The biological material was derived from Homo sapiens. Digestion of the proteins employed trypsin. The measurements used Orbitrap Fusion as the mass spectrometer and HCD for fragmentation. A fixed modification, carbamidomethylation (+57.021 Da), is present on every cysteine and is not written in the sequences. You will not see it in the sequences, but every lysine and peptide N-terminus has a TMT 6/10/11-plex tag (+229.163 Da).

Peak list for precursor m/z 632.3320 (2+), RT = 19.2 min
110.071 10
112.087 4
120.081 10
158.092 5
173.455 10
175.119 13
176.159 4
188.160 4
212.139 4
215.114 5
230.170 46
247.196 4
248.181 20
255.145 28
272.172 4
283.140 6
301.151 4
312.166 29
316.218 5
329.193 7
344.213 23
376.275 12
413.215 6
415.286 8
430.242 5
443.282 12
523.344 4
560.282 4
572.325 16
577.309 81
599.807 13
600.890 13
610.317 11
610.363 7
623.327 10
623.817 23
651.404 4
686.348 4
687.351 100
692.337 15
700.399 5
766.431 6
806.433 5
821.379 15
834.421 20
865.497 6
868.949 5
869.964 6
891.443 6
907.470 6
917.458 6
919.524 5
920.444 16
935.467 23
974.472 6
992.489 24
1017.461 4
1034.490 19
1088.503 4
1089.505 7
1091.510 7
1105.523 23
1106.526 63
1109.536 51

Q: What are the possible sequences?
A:
  NVEDFTGPR (near certain)

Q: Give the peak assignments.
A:
* 175.12 = y1
* 272.17 = y2
* 329.19 = y3
* 430.24 = y4
* 577.31 = y5
* 692.34 = y6
* 821.38 = y7
* 920.44 = y8
* 344.21 = b1
* 443.28 = b2
* 572.33 = b3
* 687.35 = b4
* 834.42 = b5
* 935.47 = b6
* 992.49 = b7
* 158.09 = y1-NH3
* 255.15 = y2-NH3
* 312.17 = y3-NH3
* 413.22 = y4-NH3
* 560.28 = y5-NH3
* 917.46 = b6-H2O
* 974.47 = b7-H2O
* 316.22 = a1
* 415.29 = a2
* 907.47 = a6
* 623.33 = prec-H2O²⁺
* 623.82 = prec-NH3²⁺
* 112.09 = R-NH3 immonium
* 120.08 = F immonium
* 230.17 = tag ion

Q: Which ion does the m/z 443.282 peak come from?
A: That's b2 at m/z 443.282, in other words the first 2 residues (NV), charge 1+.

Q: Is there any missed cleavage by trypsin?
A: It has none.

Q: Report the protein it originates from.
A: Signal peptidase complex subunit 3 (SPCS3, P61009), residues 50 to 58.